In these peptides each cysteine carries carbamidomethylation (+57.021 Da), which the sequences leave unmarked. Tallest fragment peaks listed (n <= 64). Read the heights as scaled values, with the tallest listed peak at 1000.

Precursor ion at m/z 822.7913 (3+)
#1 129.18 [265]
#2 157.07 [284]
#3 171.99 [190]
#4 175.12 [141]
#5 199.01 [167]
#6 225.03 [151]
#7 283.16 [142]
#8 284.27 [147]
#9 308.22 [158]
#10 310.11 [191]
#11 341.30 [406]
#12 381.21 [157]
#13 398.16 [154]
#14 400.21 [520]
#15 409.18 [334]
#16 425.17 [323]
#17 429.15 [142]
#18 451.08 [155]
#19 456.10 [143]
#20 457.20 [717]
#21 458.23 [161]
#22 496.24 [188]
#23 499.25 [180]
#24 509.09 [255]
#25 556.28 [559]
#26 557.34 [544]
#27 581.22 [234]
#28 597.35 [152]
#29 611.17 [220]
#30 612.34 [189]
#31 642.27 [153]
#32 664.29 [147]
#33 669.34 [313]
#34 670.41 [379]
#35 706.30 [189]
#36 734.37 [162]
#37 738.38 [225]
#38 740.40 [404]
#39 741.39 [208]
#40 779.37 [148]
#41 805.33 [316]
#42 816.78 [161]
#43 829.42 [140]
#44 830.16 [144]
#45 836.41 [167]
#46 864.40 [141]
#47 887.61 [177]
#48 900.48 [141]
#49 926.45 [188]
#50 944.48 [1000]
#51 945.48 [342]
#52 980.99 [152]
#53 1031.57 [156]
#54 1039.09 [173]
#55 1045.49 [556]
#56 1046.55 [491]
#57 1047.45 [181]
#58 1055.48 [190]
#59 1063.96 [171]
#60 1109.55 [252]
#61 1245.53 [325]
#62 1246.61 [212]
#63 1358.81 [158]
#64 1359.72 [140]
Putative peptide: GVEPTPLVDTVISLTGFALVGGPAR [99%]
Calculated monoisotopic mass: 2465.3530 Da
Matched intensity: 44%
Backbone bonds with an ion: 12 of 24
Protein: magnesium chelatase (Tery_3224, Q10ZI2)
Position in protein: 327-351
Measured neutral mass: 2465.352 Da
Stretches of unproven order: G1-V2, E3-P6, L7-V11, S13-L14, G16-F17, G22-A24
Assigned peaks: 157.07 (b2+) | 175.12 (y1+) | 400.21 (y4+) | 457.20 (y5+) | 458.23 (y5+ 13C) | 556.28 (y6+) | 581.22 (b6+) | 611.17 (b12++) | 669.34 (y7+) | 740.40 (y8+) | 741.39 (y8+ 13C) | 816.78 (precursor-H2O+++) | 864.40 (b17++) | 926.45 (y10-H2O+) | 944.48 (y10+) | 945.48 (y10+ 13C) | 1045.49 (y11+) | 1245.53 (y13+) | 1246.61 (y13+ 13C) | 1358.81 (y14+) | 1359.72 (y14+ 13C)

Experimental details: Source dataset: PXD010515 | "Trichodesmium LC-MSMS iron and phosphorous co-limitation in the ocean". The sample was obtained from Trichodesmium erythraeum IMS101. Protease for the digest: trypsin. Which instrument? Orbitrap Fusion. Fragment m/z values are accurate only to about 0.5.